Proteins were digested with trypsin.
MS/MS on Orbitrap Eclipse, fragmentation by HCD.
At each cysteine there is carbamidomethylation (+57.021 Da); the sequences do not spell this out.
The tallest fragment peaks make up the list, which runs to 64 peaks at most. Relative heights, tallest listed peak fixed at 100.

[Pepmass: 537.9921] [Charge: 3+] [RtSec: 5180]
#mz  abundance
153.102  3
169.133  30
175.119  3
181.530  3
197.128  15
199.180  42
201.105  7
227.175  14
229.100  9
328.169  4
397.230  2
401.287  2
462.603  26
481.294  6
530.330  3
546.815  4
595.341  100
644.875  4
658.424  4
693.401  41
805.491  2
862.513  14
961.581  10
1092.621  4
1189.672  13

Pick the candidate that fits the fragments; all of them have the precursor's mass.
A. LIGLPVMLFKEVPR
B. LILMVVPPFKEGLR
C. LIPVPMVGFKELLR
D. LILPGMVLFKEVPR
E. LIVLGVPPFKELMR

Answer: C
Matched fragment ions of the b and y series: 3 for A, 3 for B, 15 for C, 3 for D and 3 for E.

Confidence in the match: 99%
Fragment matches:
- 169.13: int. PV-28
- 175.12: y1
- 197.13: int. PV
- 199.18: a2
- 201.11: int. PM-28
- 227.18: b2
- 229.10: int. PM
- 328.17: int. VPM
- 401.29: y3
- 462.60: y12^3
- 481.29: y8^2
- 530.33: y4
- 546.82: y9^2
- 595.34: y10^2
- 644.88: y11^2
- 658.42: y5
- 693.40: y12^2
- 805.49: y6
- 862.51: y7
- 961.58: y8
- 1092.62: y9
- 1189.67: y10